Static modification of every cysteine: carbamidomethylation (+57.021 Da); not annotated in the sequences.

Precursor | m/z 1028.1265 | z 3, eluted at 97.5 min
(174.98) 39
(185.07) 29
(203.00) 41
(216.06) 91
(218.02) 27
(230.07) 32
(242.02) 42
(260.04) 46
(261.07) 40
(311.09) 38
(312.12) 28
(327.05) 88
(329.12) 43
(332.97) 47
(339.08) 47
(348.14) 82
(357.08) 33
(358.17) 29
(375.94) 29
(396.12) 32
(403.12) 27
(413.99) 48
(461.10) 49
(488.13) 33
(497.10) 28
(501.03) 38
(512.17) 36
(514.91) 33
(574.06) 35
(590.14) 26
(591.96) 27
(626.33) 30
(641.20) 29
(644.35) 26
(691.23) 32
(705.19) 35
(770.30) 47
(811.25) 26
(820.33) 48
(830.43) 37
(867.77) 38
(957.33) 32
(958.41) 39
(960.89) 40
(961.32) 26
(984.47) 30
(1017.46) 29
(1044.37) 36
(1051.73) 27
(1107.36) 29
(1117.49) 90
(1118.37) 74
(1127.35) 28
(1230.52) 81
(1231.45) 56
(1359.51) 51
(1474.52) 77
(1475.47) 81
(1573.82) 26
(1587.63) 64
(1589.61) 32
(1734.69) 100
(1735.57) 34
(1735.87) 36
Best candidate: N[+0.9840]SGDGCLESQLSVFLDEICHETELSNK [98%]
Modified residues: deamidation on N1
Molecular formula: C127H200N34O51S2
Precursor mass error: +1.1 ppm
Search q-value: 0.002
Neutral mass: 3081.358 Da
Assigned peaks: 261.07 y2, 348.14 y3, 461.10 y4, 590.14 y5, 691.23 y6, 820.33 y7, 957.33 y8, 1117.49 y9, 1230.52 y10, 1359.51 y11, 1474.52 y12, 1587.63 y13, 1734.69 y14, 867.77 y14²⁺, 960.89 y16²⁺, 641.20 y16³⁺, 1017.46 y17²⁺, 203.00 b2, 260.04 b3, 591.96 b6, 705.19 b7, 185.07 b2-H2O, 242.02 b3-H2O, 574.06 b6-H2O, 174.98 a2, 1118.37 y9+i, 1231.45 y10+i, 1475.47 y12+i, 1735.57 y14+i

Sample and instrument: enzyme=trypsin. Acquired with HCD fragmentation. Fragment m/z values are accurate only to about 0.5.